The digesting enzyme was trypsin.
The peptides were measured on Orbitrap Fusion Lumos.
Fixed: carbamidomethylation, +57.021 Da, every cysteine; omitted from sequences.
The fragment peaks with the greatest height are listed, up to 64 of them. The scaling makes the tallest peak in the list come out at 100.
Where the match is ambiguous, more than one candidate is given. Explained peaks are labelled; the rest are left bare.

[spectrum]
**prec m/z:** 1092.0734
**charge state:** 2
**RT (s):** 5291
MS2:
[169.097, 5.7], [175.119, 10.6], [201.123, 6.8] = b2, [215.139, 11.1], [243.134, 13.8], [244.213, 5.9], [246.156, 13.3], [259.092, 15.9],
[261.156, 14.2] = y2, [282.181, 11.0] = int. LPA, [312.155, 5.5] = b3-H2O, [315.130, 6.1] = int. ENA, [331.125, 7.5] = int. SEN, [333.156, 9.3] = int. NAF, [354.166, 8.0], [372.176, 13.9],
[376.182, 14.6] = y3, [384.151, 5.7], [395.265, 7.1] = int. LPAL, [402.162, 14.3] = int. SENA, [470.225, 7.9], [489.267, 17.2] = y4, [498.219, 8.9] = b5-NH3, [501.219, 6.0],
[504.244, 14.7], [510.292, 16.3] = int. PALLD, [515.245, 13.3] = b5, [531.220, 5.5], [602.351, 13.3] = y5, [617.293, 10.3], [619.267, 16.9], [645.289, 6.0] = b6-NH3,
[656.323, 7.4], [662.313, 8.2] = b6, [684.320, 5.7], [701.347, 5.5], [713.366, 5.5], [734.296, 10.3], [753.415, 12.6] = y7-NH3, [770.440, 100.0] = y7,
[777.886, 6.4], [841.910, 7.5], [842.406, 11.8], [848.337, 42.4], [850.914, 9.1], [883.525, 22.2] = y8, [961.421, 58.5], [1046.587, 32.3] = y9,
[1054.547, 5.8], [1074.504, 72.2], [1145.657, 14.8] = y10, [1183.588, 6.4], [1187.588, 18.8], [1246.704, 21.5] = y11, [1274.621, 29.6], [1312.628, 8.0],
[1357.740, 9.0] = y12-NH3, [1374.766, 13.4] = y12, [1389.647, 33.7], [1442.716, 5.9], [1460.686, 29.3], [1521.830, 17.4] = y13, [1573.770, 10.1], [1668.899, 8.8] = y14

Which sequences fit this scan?
LSENAFFQTVYLPALLDNK
Match confidence: 99%

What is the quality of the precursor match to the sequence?
We calculate m/z 1092.0728, so the error is +0.6 ppm.